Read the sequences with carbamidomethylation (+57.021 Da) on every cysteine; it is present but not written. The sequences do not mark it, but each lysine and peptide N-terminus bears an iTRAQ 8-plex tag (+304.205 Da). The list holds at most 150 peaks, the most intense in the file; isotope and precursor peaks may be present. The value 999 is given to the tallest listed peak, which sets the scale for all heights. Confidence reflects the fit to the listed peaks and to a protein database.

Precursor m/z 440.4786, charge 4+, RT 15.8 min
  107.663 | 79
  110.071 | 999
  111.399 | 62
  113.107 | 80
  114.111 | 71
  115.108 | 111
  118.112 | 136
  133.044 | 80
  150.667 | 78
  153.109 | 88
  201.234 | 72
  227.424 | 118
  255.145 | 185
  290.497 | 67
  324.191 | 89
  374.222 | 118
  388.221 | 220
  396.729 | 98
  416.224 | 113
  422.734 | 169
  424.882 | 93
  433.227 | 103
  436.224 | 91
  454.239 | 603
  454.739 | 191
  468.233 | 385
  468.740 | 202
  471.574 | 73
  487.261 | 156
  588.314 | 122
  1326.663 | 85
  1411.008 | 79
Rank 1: RGEQCVHTASGPR (99%)
Modified residues: only the fixed ones; Theoretical neutral mass: 1757.8898 Da; Error: -2.6 ppm; Explained intensity: 56%; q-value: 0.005; Precursor neutral mass: 1757.885 Da; Stretches of unproven order: R1-E3, V6-H7, S10-R13
Fragment assignments: 110.07 [H immonium], 113.11 [tag reporter], 114.11 [tag reporter], 115.11 [tag reporter], 118.11 [tag reporter], 133.04 [C(cam) immonium], 255.15 [y2-NH3], 324.19 [b3²⁺], 388.22 [b4²⁺], 416.22 [y4], 424.88 [b8³⁺], 436.22 [precursor-NH3⁴⁺], 468.23 [b5²⁺], 487.26 [y5], 588.31 [y6]

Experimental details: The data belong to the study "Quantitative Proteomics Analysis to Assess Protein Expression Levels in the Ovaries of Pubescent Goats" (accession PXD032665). Species: Capra hircus. Conditions of this sample: strain: Anhui white goat; material: ovary; itraq mix: prepubertal and pubertal ovaries. Proteins were cut into peptides with trypsin. Mass spectrometer used: Q Exactive HF.